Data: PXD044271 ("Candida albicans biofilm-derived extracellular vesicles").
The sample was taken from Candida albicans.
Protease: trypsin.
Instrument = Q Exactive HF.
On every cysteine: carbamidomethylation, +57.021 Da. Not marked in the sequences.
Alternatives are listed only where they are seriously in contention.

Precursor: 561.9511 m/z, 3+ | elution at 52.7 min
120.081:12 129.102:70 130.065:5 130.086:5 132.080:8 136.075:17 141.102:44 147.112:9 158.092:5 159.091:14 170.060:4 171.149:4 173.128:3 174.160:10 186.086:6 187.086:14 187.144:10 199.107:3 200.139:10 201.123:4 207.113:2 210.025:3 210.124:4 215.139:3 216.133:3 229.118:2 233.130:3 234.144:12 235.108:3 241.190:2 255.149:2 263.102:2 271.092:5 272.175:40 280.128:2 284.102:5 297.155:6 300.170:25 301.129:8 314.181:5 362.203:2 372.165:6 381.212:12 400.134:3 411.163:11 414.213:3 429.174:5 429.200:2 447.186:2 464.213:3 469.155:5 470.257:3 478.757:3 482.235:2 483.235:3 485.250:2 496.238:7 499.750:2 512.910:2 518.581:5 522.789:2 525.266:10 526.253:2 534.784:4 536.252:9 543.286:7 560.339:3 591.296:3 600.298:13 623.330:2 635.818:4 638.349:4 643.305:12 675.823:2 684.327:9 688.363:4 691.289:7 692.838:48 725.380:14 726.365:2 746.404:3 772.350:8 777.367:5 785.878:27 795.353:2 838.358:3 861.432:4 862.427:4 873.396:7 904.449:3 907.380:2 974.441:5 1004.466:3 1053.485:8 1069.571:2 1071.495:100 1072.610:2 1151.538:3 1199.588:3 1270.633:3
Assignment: LWNAKPTTEFDFSK
Posterior probability: 0.99
Mods: none | Chemical formula: C79H114N18O23 | Theoretical neutral mass: 1682.8304 Da | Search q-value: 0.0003 | From protein: Alpha-1,4 glucan phosphorylase (GPH1, A0A1D8PQQ3) | Residues: 298-311 | Organism: Candida albicans
Fragment matches:
120.08,immonium F
129.10,y1-H2O
130.09,y1-NH3
147.11,y1
158.09,internal NA-CO
159.09,immonium W
186.09,internal NA
199.11,internal PT
200.14,internal AK
207.11,internal FS-CO
216.13,y2-H2O
234.14,y2
235.11,internal FS
263.10,internal FD
272.18,a2
300.17,b2
301.13,internal WN
314.18,internal NAK
372.17,internal WNA
381.21,y3
414.21,b3
429.20,internal PTTE
485.25,b4
496.24,y4
536.25,y9²⁺
591.30,y10-H2O²⁺
600.30,y10²⁺
635.82,y11²⁺
643.31,y5
684.33,y12-NH3²⁺
691.29,internal PTTEFD
692.84,y12²⁺
772.35,y6
777.37,y13-NH3²⁺
785.88,y13²⁺
873.40,y7
974.44,y8
1053.49,y9-H2O
1071.50,y9
1199.59,y10
1270.63,y11